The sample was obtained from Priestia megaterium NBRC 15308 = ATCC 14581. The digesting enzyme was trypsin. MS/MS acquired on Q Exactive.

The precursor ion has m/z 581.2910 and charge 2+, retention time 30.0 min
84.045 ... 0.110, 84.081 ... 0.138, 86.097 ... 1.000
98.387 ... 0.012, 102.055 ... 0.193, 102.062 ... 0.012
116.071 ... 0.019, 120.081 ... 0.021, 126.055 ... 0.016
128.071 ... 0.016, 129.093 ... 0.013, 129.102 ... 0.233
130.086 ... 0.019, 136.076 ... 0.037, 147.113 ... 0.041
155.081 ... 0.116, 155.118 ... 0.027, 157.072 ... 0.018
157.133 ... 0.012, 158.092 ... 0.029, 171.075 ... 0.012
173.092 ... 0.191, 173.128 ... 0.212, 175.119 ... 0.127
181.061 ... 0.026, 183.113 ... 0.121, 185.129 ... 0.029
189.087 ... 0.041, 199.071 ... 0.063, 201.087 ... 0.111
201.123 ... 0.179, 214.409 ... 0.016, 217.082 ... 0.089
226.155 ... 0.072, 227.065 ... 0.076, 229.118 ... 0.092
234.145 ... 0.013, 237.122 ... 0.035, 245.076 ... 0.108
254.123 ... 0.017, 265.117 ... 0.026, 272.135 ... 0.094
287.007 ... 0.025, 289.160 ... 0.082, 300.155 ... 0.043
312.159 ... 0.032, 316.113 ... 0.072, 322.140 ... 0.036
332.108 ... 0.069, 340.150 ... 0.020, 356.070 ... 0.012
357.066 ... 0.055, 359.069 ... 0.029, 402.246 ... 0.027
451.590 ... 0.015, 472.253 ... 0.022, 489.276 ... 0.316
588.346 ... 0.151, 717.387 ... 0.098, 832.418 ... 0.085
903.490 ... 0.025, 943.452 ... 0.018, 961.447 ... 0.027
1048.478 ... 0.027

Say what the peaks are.
imm. L/I (86.097), y(4) (489.276), a(2) (173.128), imm. E (102.055), b(2) (201.123), y(5) (588.346), y(1) (175.119), b(2)-H2O (183.113), imm. E-H2O (84.045), internal ED (245.076), y(6) (717.387), y(2)-NH3 (272.135), internal EV (229.118), internal SE (217.082), y(7) (832.418), y(2) (289.160), internal ED-H2O (227.065), internal SED (332.108), internal SE-H2O (199.071), internal SE-CO (189.087), b(3)-H2O (312.159), y(1)-NH3 (158.092), y(3) (402.246), y(9) (1048.478), y(8) (961.447), y(4)-NH3 (472.253), y(8)-H2O (943.452)

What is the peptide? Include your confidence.
  ISEDEVSINR | 0.99

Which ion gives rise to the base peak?
Peak at m/z 86.097, assigned imm. L/I: the immonium ion of leucine or isoleucine.

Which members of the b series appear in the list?
b2.

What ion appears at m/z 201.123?
m/z 201.123 is identified as b(2), representing the first 2 residues (IS), charge 1+.